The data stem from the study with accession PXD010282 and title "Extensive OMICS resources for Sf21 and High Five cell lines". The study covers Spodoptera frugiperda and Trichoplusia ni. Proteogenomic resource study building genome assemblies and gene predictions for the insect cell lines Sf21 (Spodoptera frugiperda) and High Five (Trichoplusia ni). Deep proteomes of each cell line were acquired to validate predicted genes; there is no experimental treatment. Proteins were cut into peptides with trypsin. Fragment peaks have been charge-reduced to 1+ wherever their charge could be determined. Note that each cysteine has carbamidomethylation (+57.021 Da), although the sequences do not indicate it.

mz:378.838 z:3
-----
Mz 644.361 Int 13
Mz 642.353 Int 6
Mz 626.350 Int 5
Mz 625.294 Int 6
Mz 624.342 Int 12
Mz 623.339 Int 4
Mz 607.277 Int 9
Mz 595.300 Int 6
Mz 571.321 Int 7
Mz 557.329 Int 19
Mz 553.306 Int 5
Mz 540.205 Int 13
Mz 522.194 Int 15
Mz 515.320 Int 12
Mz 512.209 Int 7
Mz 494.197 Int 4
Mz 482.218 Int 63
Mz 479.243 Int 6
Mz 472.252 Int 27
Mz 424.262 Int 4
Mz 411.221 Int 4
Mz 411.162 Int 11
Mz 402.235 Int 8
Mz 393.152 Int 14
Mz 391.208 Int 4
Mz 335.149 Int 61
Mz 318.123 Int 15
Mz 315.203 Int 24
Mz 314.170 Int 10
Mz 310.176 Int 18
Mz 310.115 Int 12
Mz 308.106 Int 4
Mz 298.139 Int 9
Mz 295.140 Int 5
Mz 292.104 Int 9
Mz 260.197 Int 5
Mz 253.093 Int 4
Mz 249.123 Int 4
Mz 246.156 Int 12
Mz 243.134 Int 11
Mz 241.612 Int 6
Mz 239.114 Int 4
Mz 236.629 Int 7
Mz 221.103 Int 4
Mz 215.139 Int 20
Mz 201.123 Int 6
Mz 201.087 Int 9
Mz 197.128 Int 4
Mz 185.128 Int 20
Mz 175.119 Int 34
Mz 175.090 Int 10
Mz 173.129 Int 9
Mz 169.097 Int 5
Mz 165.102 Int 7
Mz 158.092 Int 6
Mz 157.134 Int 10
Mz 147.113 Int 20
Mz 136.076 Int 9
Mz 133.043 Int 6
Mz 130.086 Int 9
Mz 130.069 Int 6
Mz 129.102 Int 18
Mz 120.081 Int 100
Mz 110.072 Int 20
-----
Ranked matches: {"GDHTELFCR": "99%"}
Modified residues: only the fixed ones
Formula: C47H71N15O16S
Calculated monoisotopic mass: 1133.4924 Da
Explained intensity: 53%
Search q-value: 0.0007
Neutral mass: 1133.492 Da
Order not fixed by the main ion series: G1-H3
Peak identities: 110.072 Imm-H, 120.081 Imm-F, 133.043 Imm-C(cam), 158.092 y1-NH3, 175.119 y1, 215.139 int(EL-CO), 221.103 int(HT-H2O), 239.114 int(HT), 241.612 y3++, 243.134 int(EL), 253.093 int(DH), 292.104 b3-H2O, 308.106 int(FC), 310.115 b3, 318.123 y2-NH3, 335.149 y2, 393.152 b4-H2O, 411.162 b4, 482.218 y3, 512.209 a5, 522.194 b5-H2O, 540.205 b5, 595.300 y4